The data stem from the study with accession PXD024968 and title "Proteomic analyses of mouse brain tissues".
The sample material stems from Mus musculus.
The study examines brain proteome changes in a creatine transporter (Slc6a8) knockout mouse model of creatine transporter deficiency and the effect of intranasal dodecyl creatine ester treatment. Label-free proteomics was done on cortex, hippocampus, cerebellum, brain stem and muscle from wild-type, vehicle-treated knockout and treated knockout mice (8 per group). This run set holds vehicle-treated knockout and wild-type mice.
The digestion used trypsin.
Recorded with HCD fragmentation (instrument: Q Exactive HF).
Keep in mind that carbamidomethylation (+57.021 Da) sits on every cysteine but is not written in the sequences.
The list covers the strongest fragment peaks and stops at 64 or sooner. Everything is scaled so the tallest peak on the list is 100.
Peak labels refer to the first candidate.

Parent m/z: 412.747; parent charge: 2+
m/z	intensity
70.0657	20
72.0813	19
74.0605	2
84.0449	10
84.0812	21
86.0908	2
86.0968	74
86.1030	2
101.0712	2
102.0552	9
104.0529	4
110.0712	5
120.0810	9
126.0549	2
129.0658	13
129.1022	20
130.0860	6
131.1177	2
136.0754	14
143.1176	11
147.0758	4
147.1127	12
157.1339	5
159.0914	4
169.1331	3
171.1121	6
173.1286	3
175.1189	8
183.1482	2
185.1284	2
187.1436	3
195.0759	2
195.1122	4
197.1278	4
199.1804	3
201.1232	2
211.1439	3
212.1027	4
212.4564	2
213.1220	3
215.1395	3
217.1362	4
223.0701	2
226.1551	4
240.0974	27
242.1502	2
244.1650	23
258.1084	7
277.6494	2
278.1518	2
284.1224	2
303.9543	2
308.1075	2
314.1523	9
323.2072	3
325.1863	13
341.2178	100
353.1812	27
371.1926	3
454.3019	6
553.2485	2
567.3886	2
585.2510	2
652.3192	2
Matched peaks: 341.2178 [y3+] | 86.0968 [immonium L/I] | 240.0974 [b2-H2O+] | 353.1812 [b3-H2O+] | 244.1650 [y2+] | 84.0812 [immonium K-NH3] | 129.1022 [y1-H2O+] | 70.0657 [immonium P] | 147.1127 [y1+] | 84.0449 [immonium E-H2O] | 102.0552 [a1+] | 258.1084 [b2+] | 454.3019 [y4+] | 130.0860 [y1-NH3+] | 226.1551 [y2-H2O+] | 195.1122 [int. PP] | 323.2072 [y3-H2O+] | 211.1439 [int. LP] | 371.1926 [b3+] | 567.3886 [y5+] | 183.1482 [int. LP-CO] | 242.1502 [int. QL] | 101.0712 [immonium Q]
Leading candidate: EQLLPPK (secure, 99%)
Monoisotopic mass: 823.4804 Da
Explained intensity: 67%
Bonds covered: 5 of 6
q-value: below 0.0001
Protein: Titin (Ttn, A2ASS6)
Residues: 20684-20690
Species: Mus musculus
Precursor neutral mass: 823.479 Da